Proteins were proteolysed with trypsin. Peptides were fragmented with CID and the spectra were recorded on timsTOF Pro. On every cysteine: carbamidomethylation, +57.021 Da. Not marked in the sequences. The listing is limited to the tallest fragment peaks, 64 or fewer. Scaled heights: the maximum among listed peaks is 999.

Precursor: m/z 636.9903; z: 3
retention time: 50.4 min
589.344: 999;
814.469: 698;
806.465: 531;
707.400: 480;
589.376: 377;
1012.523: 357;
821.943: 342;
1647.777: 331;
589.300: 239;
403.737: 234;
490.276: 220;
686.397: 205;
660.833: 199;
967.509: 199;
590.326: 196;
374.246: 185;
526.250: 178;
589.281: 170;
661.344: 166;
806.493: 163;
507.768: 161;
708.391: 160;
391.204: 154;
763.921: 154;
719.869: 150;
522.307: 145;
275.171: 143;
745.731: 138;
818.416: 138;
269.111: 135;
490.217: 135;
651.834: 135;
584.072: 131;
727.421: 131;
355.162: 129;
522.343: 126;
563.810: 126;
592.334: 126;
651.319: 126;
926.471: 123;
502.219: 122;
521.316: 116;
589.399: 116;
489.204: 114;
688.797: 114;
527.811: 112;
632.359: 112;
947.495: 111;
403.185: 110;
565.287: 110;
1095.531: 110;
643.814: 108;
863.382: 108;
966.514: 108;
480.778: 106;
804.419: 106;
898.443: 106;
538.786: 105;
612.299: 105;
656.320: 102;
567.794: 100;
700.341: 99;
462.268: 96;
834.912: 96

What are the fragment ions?
y2 = 275.171; y3 = 374.246; b3 = 391.204; y6++ = 403.737; b4 = 490.276; y4 = 521.316; b5 = 589.344; y9++ = 612.299; y10-H2O++ = 651.834; y10++ = 660.833; b6 = 686.397; y5 = 707.400; y6 = 806.465; b8-NH3 = 926.471; y8 = 1095.531

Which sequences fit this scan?
DFKVVPQECVWFVQK
Chance of being right: 0.99

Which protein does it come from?
Cellulose synthase (AT9943_LOCUS21233, A0A7G2FHE6), residues 70 to 84 (shared; other genes: 2).